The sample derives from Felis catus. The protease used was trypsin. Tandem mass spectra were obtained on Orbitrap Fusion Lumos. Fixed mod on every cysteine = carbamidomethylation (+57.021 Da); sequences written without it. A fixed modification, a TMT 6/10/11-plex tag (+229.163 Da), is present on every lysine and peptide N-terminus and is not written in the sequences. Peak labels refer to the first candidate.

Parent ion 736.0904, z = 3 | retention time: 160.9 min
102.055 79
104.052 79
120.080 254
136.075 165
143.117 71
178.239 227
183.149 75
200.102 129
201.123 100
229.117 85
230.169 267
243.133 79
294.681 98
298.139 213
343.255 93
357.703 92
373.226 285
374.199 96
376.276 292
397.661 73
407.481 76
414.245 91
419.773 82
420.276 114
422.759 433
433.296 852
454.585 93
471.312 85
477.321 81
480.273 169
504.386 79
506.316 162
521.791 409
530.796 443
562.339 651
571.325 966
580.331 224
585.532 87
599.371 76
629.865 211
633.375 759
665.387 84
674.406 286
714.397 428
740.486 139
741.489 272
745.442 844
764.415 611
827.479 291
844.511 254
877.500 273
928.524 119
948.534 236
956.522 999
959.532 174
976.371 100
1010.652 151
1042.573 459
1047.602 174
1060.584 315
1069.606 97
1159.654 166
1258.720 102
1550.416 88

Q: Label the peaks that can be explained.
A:
y1 +K 376.276
y2 +G 433.296
y3 +E 562.339
y4 +A 633.375
y5 +M 764.415
y6 +I 877.500
y7 +A 948.534
y8 +V 1047.602
b1 +L 343.255
b2 +Y 506.316
b4 +PA 674.406
b5 +A 745.442
b6 +V 844.511
b7 +D 959.532
b8 +T 1060.584
b9 +V 1159.654
b10 +V 1258.720
y5-NH3²⁺ 374.199
b8-H2O 1042.573
TV internal 201.123
immonium E 102.055
immonium M 104.052
immonium Y 136.075
cleaved tag 230.169

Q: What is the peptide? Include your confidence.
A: LYPAAVDTVVAIMAEGK
Assignment confidence: 0.99

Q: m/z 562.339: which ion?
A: Identity of m/z 562.339: y3 - the last 3 residues (EGK), charge 1+.

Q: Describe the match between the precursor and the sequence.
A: theoretical_mz=736.0901; error=+0.4 ppm.

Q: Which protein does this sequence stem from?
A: PUA domain-containing protein (MCTS1, A0ABI7VVG5), residues 124 to 140.

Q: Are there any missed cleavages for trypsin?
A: No missed cleavages.